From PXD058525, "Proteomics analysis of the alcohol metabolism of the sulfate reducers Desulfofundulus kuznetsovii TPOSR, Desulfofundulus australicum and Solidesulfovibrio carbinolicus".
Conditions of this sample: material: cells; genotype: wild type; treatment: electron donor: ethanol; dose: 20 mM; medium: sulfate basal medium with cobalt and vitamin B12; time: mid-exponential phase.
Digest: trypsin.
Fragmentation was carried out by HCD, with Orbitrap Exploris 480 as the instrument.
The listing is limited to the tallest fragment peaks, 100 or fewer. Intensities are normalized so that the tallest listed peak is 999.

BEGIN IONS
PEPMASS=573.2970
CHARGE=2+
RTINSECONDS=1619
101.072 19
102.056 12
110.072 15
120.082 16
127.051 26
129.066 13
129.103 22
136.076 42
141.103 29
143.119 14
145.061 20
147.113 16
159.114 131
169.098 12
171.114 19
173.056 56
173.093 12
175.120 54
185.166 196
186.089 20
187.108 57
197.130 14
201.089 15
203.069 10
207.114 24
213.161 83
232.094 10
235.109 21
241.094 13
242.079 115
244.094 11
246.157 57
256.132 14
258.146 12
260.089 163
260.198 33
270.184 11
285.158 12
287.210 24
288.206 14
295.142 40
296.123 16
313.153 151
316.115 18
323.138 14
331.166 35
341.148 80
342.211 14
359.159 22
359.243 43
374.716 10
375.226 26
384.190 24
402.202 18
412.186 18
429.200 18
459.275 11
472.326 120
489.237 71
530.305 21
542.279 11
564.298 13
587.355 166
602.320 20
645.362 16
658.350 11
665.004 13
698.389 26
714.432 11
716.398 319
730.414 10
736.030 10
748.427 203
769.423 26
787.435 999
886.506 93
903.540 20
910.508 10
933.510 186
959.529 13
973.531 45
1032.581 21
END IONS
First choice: GDSVAEDLLAR
Posterior probability: 99%
PTMs: none; Formula: C47H80N14O19; Theoretical neutral mass: 1144.5724 Da; Intensity explained: 62%; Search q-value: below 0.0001; Order not fixed by the main ion series: G1-D2
Assigned peaks:
- 102.056: imm(E)
- 143.119: internal-VA-CO
- 145.061: a2
- 159.114: internal-SV-CO
- 169.098: internal-SV-H2O
- 171.114: internal-VA
- 173.056: b2
- 173.093: internal-AE-CO
- 175.120: y1
- 187.108: internal-SV
- 201.089: internal-AE
- 203.069: internal-DS
- 232.094: a3
- 242.079: b3-H2O
- 246.157: y2
- 258.146: internal-SVA
- 260.089: b3
- 316.115: internal-AED
- 341.148: b4-H2O
- 359.159: b4
- 359.243: y3
- 412.186: b5-H2O
- 429.200: internal-AEDL
- 472.326: y4
- 587.355: y5
- 698.389: y6-H2O
- 716.398: y6
- 769.423: y7-H2O
- 787.435: y7
- 886.506: y8
- 973.531: y9